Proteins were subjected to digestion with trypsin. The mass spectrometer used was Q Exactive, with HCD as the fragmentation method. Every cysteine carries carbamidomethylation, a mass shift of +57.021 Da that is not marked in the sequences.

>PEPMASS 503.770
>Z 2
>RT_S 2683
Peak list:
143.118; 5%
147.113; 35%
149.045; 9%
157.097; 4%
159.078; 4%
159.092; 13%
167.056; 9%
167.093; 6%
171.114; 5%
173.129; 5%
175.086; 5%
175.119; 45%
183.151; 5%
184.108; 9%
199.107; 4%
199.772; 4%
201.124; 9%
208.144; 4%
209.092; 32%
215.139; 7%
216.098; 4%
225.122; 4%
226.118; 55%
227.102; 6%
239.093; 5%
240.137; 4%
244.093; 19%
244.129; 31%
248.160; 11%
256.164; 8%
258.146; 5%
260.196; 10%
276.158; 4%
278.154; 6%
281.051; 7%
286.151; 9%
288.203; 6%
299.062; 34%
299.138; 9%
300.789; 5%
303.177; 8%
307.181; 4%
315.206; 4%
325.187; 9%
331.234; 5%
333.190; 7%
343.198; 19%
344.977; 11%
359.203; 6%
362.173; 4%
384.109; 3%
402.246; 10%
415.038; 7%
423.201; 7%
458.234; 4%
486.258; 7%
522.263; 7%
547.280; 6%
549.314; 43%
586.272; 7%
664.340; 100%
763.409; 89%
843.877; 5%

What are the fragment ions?
175.119 = y1 | 303.177 = y2 | 402.246 = y3 | 549.314 = y4 | 664.340 = y5 | 763.409 = y6 | 244.129 = b2 | 343.198 = b3 | 286.151 = y2-NH3 | 226.118 = b2-H2O | 227.102 = b2-NH3 | 325.187 = b3-H2O | 315.206 = a3 | 362.173 = int VDF

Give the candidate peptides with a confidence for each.
DKVDFVQR, high, 99%